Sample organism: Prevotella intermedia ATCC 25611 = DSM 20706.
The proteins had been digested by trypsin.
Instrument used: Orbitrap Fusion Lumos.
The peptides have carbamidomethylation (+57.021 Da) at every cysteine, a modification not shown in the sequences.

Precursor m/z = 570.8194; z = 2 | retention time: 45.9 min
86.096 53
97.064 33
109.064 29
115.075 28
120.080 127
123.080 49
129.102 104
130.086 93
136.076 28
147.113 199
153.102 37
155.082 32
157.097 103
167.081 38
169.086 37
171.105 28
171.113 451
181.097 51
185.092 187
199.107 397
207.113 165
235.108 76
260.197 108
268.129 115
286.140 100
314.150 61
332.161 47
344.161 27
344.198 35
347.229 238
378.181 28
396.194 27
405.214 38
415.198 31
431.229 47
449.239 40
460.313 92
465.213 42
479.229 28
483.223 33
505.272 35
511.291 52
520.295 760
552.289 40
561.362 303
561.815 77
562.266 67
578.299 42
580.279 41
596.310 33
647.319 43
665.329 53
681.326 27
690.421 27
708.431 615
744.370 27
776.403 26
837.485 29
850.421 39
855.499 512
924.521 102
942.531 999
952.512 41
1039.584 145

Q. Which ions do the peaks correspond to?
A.
147.113 → y1
260.197 → y2
347.229 → y3
460.313 → y4
561.362 → y5
708.431 → y6
855.499 → y7
942.531 → y8
1039.584 → y9
520.295 → y9++
199.107 → b2
286.140 → b3
580.279 → b5
681.326 → b6
129.102 → y1-H2O
130.086 → y1-NH3
690.421 → y6-H2O
837.485 → y7-H2O
924.521 → y8-H2O
511.291 → y9-H2O++
181.097 → b2-H2O
268.129 → b3-H2O
415.198 → b4-H2O
562.266 → b5-H2O
776.403 → b7-H2O
171.113 → a2
561.815 → p-H2O++
157.097 → internal-PS-CO
167.081 → internal-PS-H2O
185.092 → internal-PS
207.113 → internal-SF-CO
235.108 → internal-SF
314.150 → internal-PSF-H2O
332.161 → internal-PSF
378.181 → internal-FFT-H2O
396.194 → internal-FFT
449.239 → internal-FTLS
479.229 → internal-PSFF
483.223 → internal-SFFT
86.096 → immonium L/I
120.080 → immonium F

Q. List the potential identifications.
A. TPSFFTLSLK
Assignment confidence: very high
Other contenders: none